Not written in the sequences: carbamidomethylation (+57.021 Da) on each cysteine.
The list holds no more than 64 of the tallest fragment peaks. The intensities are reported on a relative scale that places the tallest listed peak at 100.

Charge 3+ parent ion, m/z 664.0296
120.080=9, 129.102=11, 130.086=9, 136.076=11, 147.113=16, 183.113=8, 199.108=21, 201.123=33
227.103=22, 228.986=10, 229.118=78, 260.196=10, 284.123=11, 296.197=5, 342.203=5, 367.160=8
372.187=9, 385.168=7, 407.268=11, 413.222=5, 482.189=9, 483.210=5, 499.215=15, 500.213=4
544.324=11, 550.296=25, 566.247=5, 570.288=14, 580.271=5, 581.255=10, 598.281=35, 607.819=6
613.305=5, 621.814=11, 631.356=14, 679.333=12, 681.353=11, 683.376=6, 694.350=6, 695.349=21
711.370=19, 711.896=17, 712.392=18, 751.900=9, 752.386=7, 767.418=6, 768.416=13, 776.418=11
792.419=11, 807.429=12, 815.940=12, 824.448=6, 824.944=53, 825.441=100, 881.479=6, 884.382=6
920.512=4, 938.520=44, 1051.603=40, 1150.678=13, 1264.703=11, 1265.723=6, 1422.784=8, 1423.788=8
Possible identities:
1. IDIPEGTNVIIGHSHFIK	0.99
Modified residues: none
Calculated mass: 1989.0684 Da
Precursor mass error: -0.7 ppm
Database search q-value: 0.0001
Order taken from the database: I1-D2, G6-N8
Fragment annotation:
y7: 825.44
b2: 229.12
y15++: 824.94
y8: 938.52
y9: 1051.60
PEGTNV internal: 598.28
a2: 201.12
y15+++: 550.30
PE internal: 227.10
PE-CO internal: 199.11
y13++ isotope: 712.39
y13++: 711.90
y1: 147.11
PEGTN internal: 499.22
y5: 631.36
y6: 768.42
y10: 1150.68
y15-H2O++: 815.94
y7-H2O: 807.43
y3: 407.27
b15++: 792.42
PEG internal: 284.12
y14++: 776.42
y1-H2O: 129.10
y4: 544.32
y2: 260.20
y1-NH3: 130.09
GTNV internal: 372.19
imm(F): 120.08
y13 isotope: 1423.79
y13: 1422.78
y16++: 881.48
y14-H2O++: 767.42
y7++: 413.22
b3: 342.20
y8-H2O: 920.51

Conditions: Sample conditions: organism: Metallosphaera javensis; material: whole cells; treatment: none (host monoculture). The peptides result from digestion with trypsin. Spectra were acquired by HCD fragmentation; the instrument was Orbitrap Exploris 480.